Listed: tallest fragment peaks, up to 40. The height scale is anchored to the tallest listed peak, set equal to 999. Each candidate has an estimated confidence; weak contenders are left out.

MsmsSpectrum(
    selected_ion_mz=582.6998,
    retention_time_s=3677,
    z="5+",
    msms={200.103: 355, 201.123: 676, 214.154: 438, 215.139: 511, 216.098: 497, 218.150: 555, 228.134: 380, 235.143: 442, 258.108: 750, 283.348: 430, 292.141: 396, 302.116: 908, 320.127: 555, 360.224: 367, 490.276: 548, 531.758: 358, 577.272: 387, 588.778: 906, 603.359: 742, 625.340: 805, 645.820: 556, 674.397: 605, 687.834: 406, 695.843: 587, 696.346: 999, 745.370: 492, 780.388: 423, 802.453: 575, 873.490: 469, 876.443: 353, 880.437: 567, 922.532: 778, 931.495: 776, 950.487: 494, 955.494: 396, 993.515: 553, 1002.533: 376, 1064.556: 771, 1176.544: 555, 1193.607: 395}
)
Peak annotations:
- 218.150: y2 +AK
- 360.224: y4 +AA
- 625.340: y6 +HQ
- 876.443: y8 +NH
- 531.758: y10²⁺ +AD
- 1176.544: y11 +N
- 588.778: y11²⁺
- 695.843: y13²⁺ +TL
- 745.370: y14²⁺ +V
- 320.127: b3 +TSM
- 880.437: b9
- 993.515: b10 +L
- 1064.556: b11 +A
- 201.123: y2-NH3
- 302.116: b3-H2O
- 200.103: int(AQ)
- 215.139: int(TL)
- 228.134: int(LN)
- 258.108: int(QE)
- 292.141: int(PGH)
- 490.276: int(PGHVV)
- 603.359: int(PGHVVL)
ID: TSMAPGHVVLAQEVVTLNADNHHQAAAK (90%)
Calculated mass: 2908.4614 Da
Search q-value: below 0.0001
Observed mass: 2908.463 Da
Stretches of unproven order: T1-M3, A4-V9, Q12-V14, T16-L17, A19-D20, N21-H22, H23-Q24, A27-K28

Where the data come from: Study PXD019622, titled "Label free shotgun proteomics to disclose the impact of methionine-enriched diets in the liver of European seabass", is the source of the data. Organism(s): Dicentrarchus labrax. Digestion was done with trypsin. Spectra were acquired on Q Exactive.